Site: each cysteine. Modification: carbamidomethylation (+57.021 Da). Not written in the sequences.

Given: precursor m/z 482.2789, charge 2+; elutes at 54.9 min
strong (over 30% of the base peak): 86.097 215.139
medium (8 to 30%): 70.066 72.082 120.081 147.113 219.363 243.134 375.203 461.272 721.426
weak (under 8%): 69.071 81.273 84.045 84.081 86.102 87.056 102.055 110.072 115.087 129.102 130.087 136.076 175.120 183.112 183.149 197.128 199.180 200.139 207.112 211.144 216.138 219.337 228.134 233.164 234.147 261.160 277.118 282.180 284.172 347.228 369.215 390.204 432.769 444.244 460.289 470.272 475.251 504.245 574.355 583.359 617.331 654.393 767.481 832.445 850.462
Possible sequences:
* IEFLNLSK [99%]
Molecular formula: C45H74N10O13
Precursor mass error: -0.5 ppm
Cleavages seen: 7 of 7
Observed mass: 962.543 Da
Fragment ions: imm. E-H2O 84.05 | imm. K-NH3 84.08 | imm. L/I 86.10 | imm. N 87.06 | imm. E 102.06 | imm. F 120.08 | y1-H2O+ 129.10 | y1-NH3+ 130.09 | y1+ 147.11 | internal LN-CO 200.14 | a2+ 215.14 | y2-H2O+ 216.14 | internal LN 228.13 | internal FL-CO 233.16 | y2+ 234.15 | b2+ 243.13 | internal FL 261.16 | internal EF 277.12 | y3+ 347.23 | internal FLN 375.20 | b3+ 390.20 | y4-NH3+ 444.24 | y4+ 461.27 | internal EFLN 504.25 | y5+ 574.36 | b5+ 617.33 | y6+ 721.43 | y7-H2O+ 832.45 | y7+ 850.46

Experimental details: Sample from Drosophila melanogaster. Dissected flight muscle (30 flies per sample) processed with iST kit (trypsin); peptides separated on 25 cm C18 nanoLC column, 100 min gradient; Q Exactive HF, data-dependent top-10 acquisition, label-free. Conditions of this sample: material: flight muscle. Digestion was done with trypsin. Run on Q Exactive HF, fragmented with HCD.